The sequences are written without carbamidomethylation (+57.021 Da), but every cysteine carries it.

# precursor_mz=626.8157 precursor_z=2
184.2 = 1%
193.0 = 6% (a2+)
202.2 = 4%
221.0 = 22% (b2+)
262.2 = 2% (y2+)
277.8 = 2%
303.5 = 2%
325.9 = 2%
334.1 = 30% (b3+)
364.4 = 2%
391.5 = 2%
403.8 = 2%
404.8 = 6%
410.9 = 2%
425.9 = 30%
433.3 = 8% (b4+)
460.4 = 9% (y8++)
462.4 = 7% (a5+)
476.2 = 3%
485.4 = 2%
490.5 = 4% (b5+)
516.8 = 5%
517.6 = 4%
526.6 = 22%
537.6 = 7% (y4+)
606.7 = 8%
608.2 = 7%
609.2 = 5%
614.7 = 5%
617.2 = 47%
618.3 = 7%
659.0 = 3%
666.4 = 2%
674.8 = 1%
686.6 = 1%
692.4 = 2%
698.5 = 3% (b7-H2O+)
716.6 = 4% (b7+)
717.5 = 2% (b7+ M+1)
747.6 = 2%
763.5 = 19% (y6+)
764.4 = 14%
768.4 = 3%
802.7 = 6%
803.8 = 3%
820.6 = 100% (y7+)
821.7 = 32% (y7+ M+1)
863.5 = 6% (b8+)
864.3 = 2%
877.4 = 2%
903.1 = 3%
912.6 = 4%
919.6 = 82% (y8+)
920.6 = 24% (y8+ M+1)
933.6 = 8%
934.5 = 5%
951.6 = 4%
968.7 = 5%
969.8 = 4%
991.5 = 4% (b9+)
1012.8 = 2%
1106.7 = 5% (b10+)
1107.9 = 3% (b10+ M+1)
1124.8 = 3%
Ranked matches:
  M[+31.9898]GIVGPEFKDK [strong, 90%]
Chemical formula: C55H89N13O18S
Precursor mass error: -0.1 ppm
Intensity explained: 60%
Cleavages seen: 8 of 10
From protein: Plectin (PLEC, Q15149)
Position in protein: 4130-4140
Measured neutral mass: 1251.617 Da

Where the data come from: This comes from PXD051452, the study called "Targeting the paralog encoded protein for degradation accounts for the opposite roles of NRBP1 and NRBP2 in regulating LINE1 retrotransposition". Species of origin: Homo sapiens. Recorded for this sample: strain: MCF-7; material: cells; extract: immunoprecipitate, in-gel trypsin digest. The proteins had been digested by trypsin. Expect fragment mass errors of up to 0.5 m/z.